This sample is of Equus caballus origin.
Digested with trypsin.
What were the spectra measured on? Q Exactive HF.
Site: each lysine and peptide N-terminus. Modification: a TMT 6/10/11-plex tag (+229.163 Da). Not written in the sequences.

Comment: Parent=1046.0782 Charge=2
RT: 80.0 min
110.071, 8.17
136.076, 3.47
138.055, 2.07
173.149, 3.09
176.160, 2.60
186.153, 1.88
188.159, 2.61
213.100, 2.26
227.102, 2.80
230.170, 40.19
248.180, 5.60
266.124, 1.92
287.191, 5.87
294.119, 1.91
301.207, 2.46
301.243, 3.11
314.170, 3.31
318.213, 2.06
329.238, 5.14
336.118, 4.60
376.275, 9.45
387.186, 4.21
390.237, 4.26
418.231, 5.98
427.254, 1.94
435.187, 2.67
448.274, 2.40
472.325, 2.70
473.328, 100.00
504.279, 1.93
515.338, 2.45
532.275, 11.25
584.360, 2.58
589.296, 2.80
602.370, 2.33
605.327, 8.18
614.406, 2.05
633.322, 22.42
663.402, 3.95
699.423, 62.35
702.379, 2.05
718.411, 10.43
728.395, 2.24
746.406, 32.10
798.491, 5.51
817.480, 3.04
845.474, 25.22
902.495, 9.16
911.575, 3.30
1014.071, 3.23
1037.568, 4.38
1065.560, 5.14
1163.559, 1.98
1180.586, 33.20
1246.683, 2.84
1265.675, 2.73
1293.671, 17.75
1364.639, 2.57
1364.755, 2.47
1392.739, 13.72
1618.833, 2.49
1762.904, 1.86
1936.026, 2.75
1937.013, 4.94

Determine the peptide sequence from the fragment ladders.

With m/z 1046.0782 and charge 2+, the precursor has a neutral mass of 2090.142 Da.

Stepping through the y ions from the C-terminus, beginning from water plus a proton (19.018):
y1 376.275: +357.257 = K(+229.16)
y2 473.328: +97.053 = P
y3 602.370: +129.042 = E
y4 699.423: +97.053 = P
y5 798.491: +99.068 = V
y6 911.575: +113.084 = L/I
y ion 1246.683: +335.108 = a gap, left open
Beyond the last y ion, up to the whole peptide (MH+): 844.47 = a gap, left open

Start at 1.007 (a proton) and follow the b series from the N-terminus:
b1 287.191: +286.184 = G with the terminal +229.16
b2 418.231: +131.040 = M
b3 532.275: +114.044 = N
b4 633.322: +101.047 = T
b5 746.406: +113.084 = L/I
b6 845.474: +99.068 = V
b7 902.495: +57.021 = G
b8 1065.560: +163.065 = Y
b9 1180.586: +115.026 = D
b10 1293.671: +113.085 = L/I
b11 1392.739: +99.068 = V
b13 1618.833: +226.094 = possibly E + P
Delta (MH+ - H2O - last b): 454.31 = possibly K(+229.16) + P

GMNTLVGYDLVPEPK matches; calculated mass 2090.149 Da. Telling L from I takes more than these masses.

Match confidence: 99%
Annotated peaks: 136.076 imm. Y | 227.102 internal PE | 230.170 cleaved tag | 287.191 b1 | 336.118 internal GYD | 376.275 y1 | 390.237 a2 | 418.231 b2 | 435.187 internal VGYD | 473.328 y2 | 504.279 a3 | 532.275 b3 | 584.360 y3-18 | 602.370 y3 | 605.327 a4 | 633.322 b4 | 699.423 y4 | 718.411 a5 | 728.395 b5-18 | 746.406 b5 | 798.491 y5 | 817.480 a6 | 845.474 b6 | 902.495 b7 | 911.575 y6 | 1037.568 precursor-17(2+) | 1065.560 b8 | 1163.559 b9-17 | 1180.586 b9 | 1246.683 y9 | 1265.675 a10 | 1293.671 b10 | 1392.739 b11 | 1618.833 b13